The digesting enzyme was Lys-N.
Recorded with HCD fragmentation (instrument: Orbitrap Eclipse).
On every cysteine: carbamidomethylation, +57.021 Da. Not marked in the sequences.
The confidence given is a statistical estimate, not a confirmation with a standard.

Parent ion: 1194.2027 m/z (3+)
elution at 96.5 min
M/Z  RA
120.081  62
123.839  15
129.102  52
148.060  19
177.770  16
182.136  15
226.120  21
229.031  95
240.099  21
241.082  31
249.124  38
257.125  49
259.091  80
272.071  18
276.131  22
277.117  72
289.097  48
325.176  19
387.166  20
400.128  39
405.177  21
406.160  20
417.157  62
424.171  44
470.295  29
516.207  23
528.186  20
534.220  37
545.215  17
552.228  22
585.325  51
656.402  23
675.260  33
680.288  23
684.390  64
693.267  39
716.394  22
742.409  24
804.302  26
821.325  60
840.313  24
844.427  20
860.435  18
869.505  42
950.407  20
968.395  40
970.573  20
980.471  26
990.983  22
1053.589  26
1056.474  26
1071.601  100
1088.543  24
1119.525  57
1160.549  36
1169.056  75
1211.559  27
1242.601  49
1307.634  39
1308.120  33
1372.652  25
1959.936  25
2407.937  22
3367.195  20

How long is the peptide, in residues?
The peptide has 29 residues.

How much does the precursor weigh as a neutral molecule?
Result 3579.586 Da; calc: (m/z − 1.00728) × 3.

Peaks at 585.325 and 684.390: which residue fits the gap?
The two peaks differ by 99.065; this matches valine (V), residue mass 99.068.

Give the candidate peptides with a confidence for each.
KVLEDVGKTTPQYMENM[Oxidation]EQVFEQCQQFEE 0.90; or KVLEDVGKTTPQYM[Oxidation]ENMEQVFEQCQQFEE 0.10
The doubt is over which residue is modified.

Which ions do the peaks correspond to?
1071.601 = b10, 259.091 = y2-H2O, 1169.056 = b20++, 277.117 = internal-FE, 684.390 = b6, 417.157 = internal-QCQ, 120.081 = imm F, 1119.525 = b19++, 585.325 = b5, 1242.601 = b21++, 257.125 = internal-QQ, 289.097 = internal-QC, 424.171 = y3, 869.505 = b8, 249.124 = internal-FE-CO, 534.220 = y4-H2O, 1160.549 = b20-NH3++, 470.295 = b4, 1053.589 = b10-H2O, 840.313 = y6, 680.288 = y5, 990.983 = b17++, 552.228 = y4, 276.131 = internal-QF, 405.177 = internal-FEQ, 226.120 = internal-PQ, 406.160 = y3-H2O, 387.166 = internal-FEQ-H2O, 148.060 = y1, 860.435 = b15++, 545.215 = internal-QCQQ

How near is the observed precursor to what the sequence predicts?
Using the theoretical m/z of 1194.2021, one obtains an error of +0.5 ppm.